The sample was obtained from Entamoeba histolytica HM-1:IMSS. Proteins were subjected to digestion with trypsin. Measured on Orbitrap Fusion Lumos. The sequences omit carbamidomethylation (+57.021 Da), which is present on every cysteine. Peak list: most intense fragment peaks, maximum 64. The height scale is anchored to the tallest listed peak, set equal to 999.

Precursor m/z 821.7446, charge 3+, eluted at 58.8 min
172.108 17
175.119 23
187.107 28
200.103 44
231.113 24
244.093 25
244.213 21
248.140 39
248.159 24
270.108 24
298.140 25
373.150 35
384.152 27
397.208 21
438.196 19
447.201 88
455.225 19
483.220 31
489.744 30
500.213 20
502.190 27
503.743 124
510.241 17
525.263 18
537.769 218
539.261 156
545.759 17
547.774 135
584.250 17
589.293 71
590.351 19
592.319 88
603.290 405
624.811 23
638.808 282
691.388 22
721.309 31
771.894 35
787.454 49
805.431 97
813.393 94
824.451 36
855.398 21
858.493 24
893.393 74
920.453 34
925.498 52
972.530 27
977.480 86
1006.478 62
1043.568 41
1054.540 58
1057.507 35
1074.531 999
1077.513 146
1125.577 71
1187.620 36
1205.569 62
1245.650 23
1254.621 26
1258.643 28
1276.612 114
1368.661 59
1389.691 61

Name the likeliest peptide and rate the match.
- SVEMHHTALAQAIPGDNVGFNVR: secure

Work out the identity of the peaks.
175.119 = y(1), 592.319 = y(5), 691.388 = y(6), 805.431 = y(7), 920.453 = y(8), 977.480 = y(9), 1074.531 = y(10), 537.769 = y(10)(2+), 1187.620 = y(11), 1258.643 = y(12), 187.107 = b(2), 584.250 = b(5), 721.309 = b(6), 893.393 = b(8), 447.201 = b(8)(2+), 1006.478 = b(9), 503.743 = b(9)(2+), 1077.513 = b(10), 539.261 = b(10)(2+), 1205.569 = b(11), 603.290 = b(11)(2+), 1276.612 = b(12), 638.808 = b(12)(2+), 1389.691 = b(13), 1057.507 = y(10)-NH3, 298.140 = b(3)-H2O, 438.196 = b(8)-H2O(2+), 172.108 = int AQ-CO, 200.103 = int AQ, 270.108 = int PGD, 384.152 = int PGDN, 483.220 = int PGDNV
Looks chimeric with: QFNEAETSFTQTLK, charge 2, m/z 822.40; its peaks: 590.351 = y(5), 824.451 = y(7), 925.498 = y(8), 1054.540 = y(9), 1125.577 = y(10), 1254.621 = y(11), 1368.661 = y(12)